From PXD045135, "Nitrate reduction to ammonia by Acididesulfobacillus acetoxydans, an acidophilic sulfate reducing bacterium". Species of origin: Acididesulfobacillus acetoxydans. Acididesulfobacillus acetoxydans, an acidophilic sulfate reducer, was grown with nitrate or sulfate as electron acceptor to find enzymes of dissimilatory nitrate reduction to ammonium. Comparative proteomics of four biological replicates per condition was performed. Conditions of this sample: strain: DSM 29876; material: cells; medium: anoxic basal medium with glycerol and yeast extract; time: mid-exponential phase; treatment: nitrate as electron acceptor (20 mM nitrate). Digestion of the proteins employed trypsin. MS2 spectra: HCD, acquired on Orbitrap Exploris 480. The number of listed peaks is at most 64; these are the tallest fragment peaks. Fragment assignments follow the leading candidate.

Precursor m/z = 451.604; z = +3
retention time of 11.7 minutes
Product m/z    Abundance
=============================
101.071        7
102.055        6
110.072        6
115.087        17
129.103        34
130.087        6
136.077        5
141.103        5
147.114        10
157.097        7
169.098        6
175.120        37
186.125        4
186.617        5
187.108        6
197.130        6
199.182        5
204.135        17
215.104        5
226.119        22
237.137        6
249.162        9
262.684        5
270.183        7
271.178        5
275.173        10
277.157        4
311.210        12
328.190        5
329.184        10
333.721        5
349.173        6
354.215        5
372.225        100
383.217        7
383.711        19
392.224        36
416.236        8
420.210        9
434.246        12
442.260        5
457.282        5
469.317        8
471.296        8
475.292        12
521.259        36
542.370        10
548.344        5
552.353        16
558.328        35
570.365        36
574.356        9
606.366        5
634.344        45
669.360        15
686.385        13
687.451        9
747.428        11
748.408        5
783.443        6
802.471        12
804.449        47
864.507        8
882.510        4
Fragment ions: 147.114 [y1], 204.135 [y2], 275.173 [y3], 372.225 [y4], 186.617 [y4++], 471.296 [y5], 558.328 [y6], 686.385 [y7], 783.443 [y8], 392.224 [y8++], 469.317 [b5], 570.365 [b6], 882.510 [b9], 129.103 [y1-H2O], 130.087 [y1-NH3], 186.125 [y2-H2O], 187.108 [y2-NH3], 354.215 [y4-H2O], 669.360 [y7-NH3], 383.217 [y8-H2O++], 383.711 [y8-NH3++], 141.103 [b3-H2O++], 552.353 [b6-H2O], 864.507 [b9-H2O], 542.370 [a6], 169.098 [int PA], 197.130 [int VP], 226.119 [int PQ], 329.184 [int GIGT], 101.071 [imm(Q)]
Suggested sequence: KIGIGTPQSVPAGK - confident, 99%
Modifications: none | Monoisotopic mass: 1351.7823 Da | Share of listed intensity explained: 55% | Backbone bonds with an ion: 9 of 13 | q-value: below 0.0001 | Organism: Acididesulfobacillus acetoxydans